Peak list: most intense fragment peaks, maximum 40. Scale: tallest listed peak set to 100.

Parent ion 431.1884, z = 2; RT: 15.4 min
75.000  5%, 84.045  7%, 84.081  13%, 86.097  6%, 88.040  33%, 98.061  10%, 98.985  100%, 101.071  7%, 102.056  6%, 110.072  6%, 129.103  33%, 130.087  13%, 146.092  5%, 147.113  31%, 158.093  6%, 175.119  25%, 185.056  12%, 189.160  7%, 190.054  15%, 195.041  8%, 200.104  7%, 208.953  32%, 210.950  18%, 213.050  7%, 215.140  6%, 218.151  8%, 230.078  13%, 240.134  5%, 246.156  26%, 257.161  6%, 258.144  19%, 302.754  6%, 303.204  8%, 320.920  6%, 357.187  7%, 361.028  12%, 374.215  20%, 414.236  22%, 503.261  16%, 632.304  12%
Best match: DNEEQAR (confidence 99%)
Chemical formula: C32H52N12O16; Mass error: -0.2 ppm; Explained intensity: 31%; Bond coverage: 5 of 6; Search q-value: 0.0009
Peak annotations: 175.119 [y1+] | 246.156 [y2+] | 374.215 [y3+] | 503.261 [y4+] | 632.304 [y5+] | 230.078 [b2+] | 158.093 [y1-NH3+] | 357.187 [y3-NH3+] | 213.050 [b2-NH3+] | 88.040 [a1+] | 84.045 [E-H2O immonium] | 101.071 [Q immonium] | 102.056 [E immonium]

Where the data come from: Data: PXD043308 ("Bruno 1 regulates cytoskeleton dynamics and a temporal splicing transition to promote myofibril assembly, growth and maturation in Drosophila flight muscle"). The sample material stems from Drosophila melanogaster. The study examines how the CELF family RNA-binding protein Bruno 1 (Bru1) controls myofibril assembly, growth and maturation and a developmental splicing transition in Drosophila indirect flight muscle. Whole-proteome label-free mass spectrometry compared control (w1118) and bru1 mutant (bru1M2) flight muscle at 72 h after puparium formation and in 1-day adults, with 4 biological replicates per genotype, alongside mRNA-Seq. Sample details: material: flight muscle. Proteins were subjected to digestion with trypsin. Instrument: Q Exactive HF (fragmentation by HCD).